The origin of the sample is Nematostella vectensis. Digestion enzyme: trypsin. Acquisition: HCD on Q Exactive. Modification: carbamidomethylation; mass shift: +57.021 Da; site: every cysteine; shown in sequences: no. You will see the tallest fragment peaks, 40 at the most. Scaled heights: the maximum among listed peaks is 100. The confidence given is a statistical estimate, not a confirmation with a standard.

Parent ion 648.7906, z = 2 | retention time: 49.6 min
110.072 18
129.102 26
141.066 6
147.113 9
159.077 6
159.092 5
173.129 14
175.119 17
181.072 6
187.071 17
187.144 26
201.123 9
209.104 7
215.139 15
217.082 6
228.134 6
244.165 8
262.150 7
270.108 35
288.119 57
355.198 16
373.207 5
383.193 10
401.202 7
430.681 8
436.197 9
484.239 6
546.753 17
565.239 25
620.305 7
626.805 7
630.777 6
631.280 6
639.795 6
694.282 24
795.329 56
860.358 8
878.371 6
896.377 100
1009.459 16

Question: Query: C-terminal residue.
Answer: R, that is, arginine.

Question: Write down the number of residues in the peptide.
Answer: Number of residues: 11.

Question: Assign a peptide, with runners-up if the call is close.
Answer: ADTLTTEECTR, probability 99%

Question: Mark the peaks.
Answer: 896.377 = y7, 288.119 = b3, 795.329 = y6, 270.108 = b3-H2O, 187.144 = int. TL-CO, 565.239 = y4, 694.282 = y5, 546.753 = y9-H2O(2+), 187.071 = b2, 175.119 = y1, 1009.459 = y8, 215.139 = int. TL, 383.193 = b4-H2O, 436.197 = y3, 401.202 = b4, 484.239 = b5-H2O, 217.082 = int. DT, 159.077 = a2, 878.371 = y7-H2O, 373.207 = a4

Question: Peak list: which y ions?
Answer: y1, y3, y4, y5, y6, y7 and y8.

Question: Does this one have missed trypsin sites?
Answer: None were missed.